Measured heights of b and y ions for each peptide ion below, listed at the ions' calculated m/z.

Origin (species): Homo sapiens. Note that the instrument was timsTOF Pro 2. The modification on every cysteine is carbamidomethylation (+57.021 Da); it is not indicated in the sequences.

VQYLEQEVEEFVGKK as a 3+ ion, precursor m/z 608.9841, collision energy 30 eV
m=228.134 i=31 = b2
m=332.229 i=33 = y3
m=391.198 i=25 = b3
m=418.729 i=62 = y7++
m=431.298 i=18 = y4
m=504.282 i=39 = b4
m=578.366 i=45 = y5
m=596.814 i=35 = y10++
m=661.335 i=39 = y11++
m=707.409 i=100 = y6
m=717.877 i=51 = y12++
m=761.383 i=43 = b6
m=799.409 i=95 = y13++
m=836.451 i=39 = y7
m=863.438 i=63 = y14++
m=890.425 i=24 = b7
m=935.520 i=40 = y8
m=989.494 i=17 = b8
m=1064.562 i=42 = y9
m=1192.621 i=53 = y10
m=1321.663 i=21 = y11

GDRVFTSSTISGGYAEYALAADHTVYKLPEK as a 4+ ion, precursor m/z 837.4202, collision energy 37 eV
m=338.674 i=74 = b6++
m=373.208 i=57 = y3
m=382.190 i=52 = b7++
m=476.230 i=100 = b9++
m=486.292 i=42 = y4
m=532.772 i=70 = b10++
m=575.294 i=29 = b5
m=576.288 i=81 = b11++
m=633.310 i=36 = b13++
m=676.341 i=27 = b6
m=742.909 i=75 = y13++
m=763.373 i=27 = b7
m=777.451 i=49 = y6
m=778.428 i=54 = y14++
m=814.881 i=50 = b16++
m=850.405 i=56 = b8
m=859.959 i=68 = y15++
m=924.481 i=55 = y16++
m=951.453 i=80 = b9
m=959.999 i=65 = y17++
m=1041.531 i=32 = y18++
m=1064.537 i=47 = b10
m=1070.042 i=81 = y19++
m=1098.552 i=53 = y20++
m=1114.625 i=52 = y9
m=1142.068 i=88 = y21++
m=1151.569 i=12 = b11
m=1198.610 i=52 = y22++
m=1208.591 i=35 = b12
m=1229.652 i=30 = y10
m=1265.612 i=19 = b13
m=1292.650 i=40 = y24++
m=1300.690 i=5 = y11
m=1484.811 i=32 = y13

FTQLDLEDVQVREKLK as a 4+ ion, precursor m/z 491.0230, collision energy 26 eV
m=260.197 i=9 = y2
m=377.182 i=60 = b3
m=450.785 i=63 = y7++
m=490.266 i=52 = b4
m=500.319 i=58 = y8++
m=557.833 i=100 = y9++
m=605.293 i=55 = b5
m=622.354 i=95 = y10++
m=673.436 i=35 = y5
m=678.896 i=52 = y11++
m=718.377 i=38 = b6
m=736.409 i=32 = y12++
m=772.504 i=34 = y6
m=847.420 i=21 = b7
m=900.562 i=22 = y7
m=1114.658 i=15 = y9

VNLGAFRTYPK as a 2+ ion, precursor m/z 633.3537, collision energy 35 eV
m=214.119 i=42 = b2
m=244.166 i=41 = y2
m=327.203 i=29 = b3
m=384.224 i=28 = b4
m=407.229 i=41 = y3
m=455.261 i=42 = b5
m=664.378 i=24 = y5
m=758.431 i=26 = b7
m=811.446 i=39 = y6
m=859.478 i=37 = b8
m=882.483 i=19 = y7
m=939.505 i=100 = y8
m=1022.542 i=39 = b9
m=1052.589 i=49 = y9
m=1166.632 i=28 = y10

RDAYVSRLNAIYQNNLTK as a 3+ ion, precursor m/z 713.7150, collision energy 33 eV
m=272.135 i=50 = b2
m=361.245 i=52 = y3
m=475.287 i=14 = y4
m=506.236 i=48 = b4
m=573.804 i=92 = b10++
m=589.330 i=40 = y5
m=605.304 i=36 = b5
m=630.346 i=81 = b11++
m=692.336 i=13 = b6
m=711.878 i=41 = b12++
m=775.907 i=75 = b13++
m=832.929 i=51 = b14++
m=880.452 i=56 = y7
m=889.950 i=100 = b15++
m=946.492 i=54 = b16++
m=997.016 i=78 = b17++

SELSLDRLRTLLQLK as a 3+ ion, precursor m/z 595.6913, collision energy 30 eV
m=260.197 i=15 = y2
m=330.166 i=30 = b3
m=436.290 i=30 = y7++
m=501.340 i=12 = y4
m=530.282 i=15 = b5
m=535.801 i=30 = b9++
m=570.882 i=100 = y9++
m=586.325 i=25 = b10++
m=642.867 i=50 = b11++
m=645.309 i=18 = b6
m=699.409 i=43 = b12++
m=715.471 i=58 = y6
m=728.454 i=30 = y12++
m=763.438 i=26 = b13++
m=784.996 i=11 = y13++
m=801.410 i=9 = b7
m=819.981 i=57 = b14++

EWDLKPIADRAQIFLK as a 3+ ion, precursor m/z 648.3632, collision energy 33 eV
m=260.197 i=64 = y2
m=431.156 i=33 = b3
m=544.240 i=64 = b4
m=587.851 i=36 = y10++
m=612.822 i=80 = b10++
m=636.377 i=100 = y11++
m=700.425 i=50 = y12++
m=719.445 i=77 = y6
m=756.967 i=57 = y13++
m=768.912 i=45 = b13++
m=769.388 i=35 = b6
m=814.480 i=59 = y14++
m=842.446 i=60 = b14++
m=898.988 i=87 = b15++
m=907.520 i=65 = y15++
m=1061.610 i=38 = y9
m=1271.747 i=24 = y11
m=1295.674 i=46 = b11

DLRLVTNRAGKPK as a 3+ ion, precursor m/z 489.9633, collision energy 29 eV
m=244.166 i=91 = y2
m=372.261 i=61 = y3
m=385.219 i=92 = b3
m=429.282 i=89 = y4
m=436.259 i=100 = y8++
m=484.785 i=92 = b8++
m=485.793 i=87 = y9++
m=498.303 i=72 = b4
m=542.335 i=74 = y10++
m=548.815 i=43 = b10++
m=597.372 i=54 = b5
m=612.862 i=68 = b11++
m=698.420 i=60 = b6
m=871.511 i=50 = y8

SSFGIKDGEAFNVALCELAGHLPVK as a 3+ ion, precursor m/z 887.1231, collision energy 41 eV
m=343.234 i=59 = y3
m=379.161 i=58 = b4
m=456.318 i=42 = y4
m=492.245 i=67 = b5
m=570.272 i=60 = b11++
m=593.377 i=77 = y5
m=618.842 i=83 = y11++
m=620.340 i=69 = b6
m=627.293 i=56 = b12++
m=650.398 i=40 = y6
m=654.361 i=62 = y12++
m=676.828 i=70 = b13++
m=721.436 i=30 = y7
m=768.888 i=51 = b15++
m=834.451 i=100 = y15++
m=834.520 i=68 = y8
m=848.904 i=57 = b16++
m=869.969 i=46 = y16++
m=921.431 i=55 = b9
m=934.490 i=8 = y17++
m=963.001 i=76 = y18++
m=963.562 i=29 = y9
m=969.967 i=6 = b18++
m=992.468 i=57 = b10
m=1084.562 i=31 = y20++
m=1102.526 i=64 = b21++
m=1123.593 i=22 = y10
m=1139.537 i=81 = b11
m=1141.104 i=32 = y21++
m=1159.068 i=53 = b22++
m=1236.677 i=51 = y11
m=1253.580 i=49 = b12
m=1257.128 i=62 = b24++
m=1307.714 i=44 = y12
m=1352.648 i=78 = b13

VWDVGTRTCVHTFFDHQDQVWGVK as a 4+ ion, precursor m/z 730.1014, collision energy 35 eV
m=401.182 i=76 = b3
m=458.238 i=77 = b8++
m=489.282 i=23 = y4
m=548.780 i=59 = y9++
m=656.317 i=54 = b11++
m=716.409 i=28 = y6
m=753.362 i=34 = y12++
m=803.886 i=100 = y13++
m=814.421 i=65 = b7
m=831.436 i=36 = y7
m=872.416 i=70 = y14++
m=911.422 i=32 = b15++
m=915.468 i=18 = b8
m=921.950 i=79 = y15++
m=959.495 i=45 = y8

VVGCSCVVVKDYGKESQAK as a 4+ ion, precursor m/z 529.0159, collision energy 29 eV
m=346.208 i=46 = y3
m=433.241 i=56 = y4
m=455.735 i=52 = y8++
m=513.249 i=69 = y9++
m=562.283 i=12 = y5
m=577.296 i=38 = y10++
m=626.830 i=56 = y11++
m=663.259 i=45 = b6
m=676.364 i=45 = y12++
m=690.378 i=47 = y6
m=725.899 i=70 = y13++
m=747.400 i=34 = y7
m=762.327 i=91 = b7
m=805.914 i=100 = y14++
m=840.908 i=60 = b15++
m=849.430 i=75 = y15++
m=861.396 i=38 = b8
m=910.463 i=35 = y8
m=929.445 i=34 = y16++
m=957.956 i=79 = y17++
m=1007.490 i=28 = y18++
m=1025.490 i=20 = y9
m=1153.585 i=54 = y10
m=1252.653 i=29 = y11
m=1351.722 i=10 = y12

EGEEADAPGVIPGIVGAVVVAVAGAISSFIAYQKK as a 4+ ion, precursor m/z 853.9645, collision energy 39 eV
m=403.266 i=96 = y3
m=445.157 i=66 = b4
m=516.194 i=75 = b5
m=631.221 i=82 = b6
m=656.867 i=22 = y12++
m=702.258 i=71 = b7
m=741.919 i=95 = y14++
m=750.451 i=60 = y6
m=777.438 i=73 = y15++
m=799.310 i=100 = b8
m=826.972 i=85 = y16++
m=856.332 i=57 = b9
m=876.506 i=66 = y17++
m=897.519 i=43 = y7
m=926.041 i=57 = y18++
m=955.400 i=53 = b10
m=990.070 i=19 = y20++
m=1039.604 i=66 = y21++
m=1068.484 i=99 = b11
m=1071.583 i=55 = y9
m=1096.146 i=65 = y22++
m=1124.657 i=37 = y23++
m=1165.537 i=44 = b12
m=1173.183 i=82 = y24++
m=1184.667 i=37 = y10
m=1222.559 i=36 = b13
m=1312.726 i=24 = y12
m=1335.643 i=38 = b14
m=1383.763 i=22 = y13
m=1553.869 i=58 = y15

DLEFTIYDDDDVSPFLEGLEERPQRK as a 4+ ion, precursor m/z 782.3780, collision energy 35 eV
m=229.118 i=10 = b2
m=358.161 i=39 = b3
m=505.229 i=40 = b4
m=528.325 i=34 = y4
m=556.812 i=60 = y9++
m=606.277 i=67 = b5
m=621.333 i=57 = y10++
m=677.875 i=23 = y11++
m=719.361 i=41 = b6
m=751.410 i=42 = y12++
m=799.936 i=82 = y13++
m=843.452 i=100 = y14++
m=882.424 i=33 = b7
m=892.986 i=32 = y15++
m=950.500 i=24 = y16++
m=1008.013 i=36 = y17++
m=1065.527 i=53 = y18++
m=1123.040 i=81 = y19++
m=1204.572 i=50 = y20++
m=1342.532 i=28 = b11
m=1528.633 i=34 = b13